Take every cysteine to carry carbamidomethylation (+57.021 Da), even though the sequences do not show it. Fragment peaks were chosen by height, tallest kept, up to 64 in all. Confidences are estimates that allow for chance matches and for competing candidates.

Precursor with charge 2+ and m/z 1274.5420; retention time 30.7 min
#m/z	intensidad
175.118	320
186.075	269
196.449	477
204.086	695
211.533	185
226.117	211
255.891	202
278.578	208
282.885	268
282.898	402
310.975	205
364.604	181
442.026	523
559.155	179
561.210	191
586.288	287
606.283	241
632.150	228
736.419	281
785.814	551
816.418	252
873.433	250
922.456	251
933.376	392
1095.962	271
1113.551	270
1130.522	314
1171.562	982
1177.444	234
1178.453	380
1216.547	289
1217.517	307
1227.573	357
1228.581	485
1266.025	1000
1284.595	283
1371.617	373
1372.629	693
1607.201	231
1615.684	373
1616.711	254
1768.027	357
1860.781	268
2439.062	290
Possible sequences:
1) DKDSDKEDEDSGPPCGPISTNER (confidence 90%)
Formula: C100H158N30O46S | Source protein: Proteasome activator complex subunit 1 (PSME1, A0A671VJV3) | Position in protein: 112-134
Explained peaks: 1266.025 (parent-NH3 2+), 1228.581 (y_11 M+1), 933.376 (b_8), 1371.617 (y_13), 1615.684 (y_15), 1227.573 (y_11), 175.118 (y_1), 1130.522 (y_10), 1284.595 (y_12), 816.418 (y_7), 873.433 (y_8), 606.283 (y_5), 1177.444 (b_10), 226.117 (b_2-H2O), 561.210 (b_5)

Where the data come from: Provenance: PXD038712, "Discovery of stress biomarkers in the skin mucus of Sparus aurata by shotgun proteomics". This one is from Sparus aurata. The enzyme used for digestion was trypsin. The mass spectrometer used for acquisition was Q Exactive.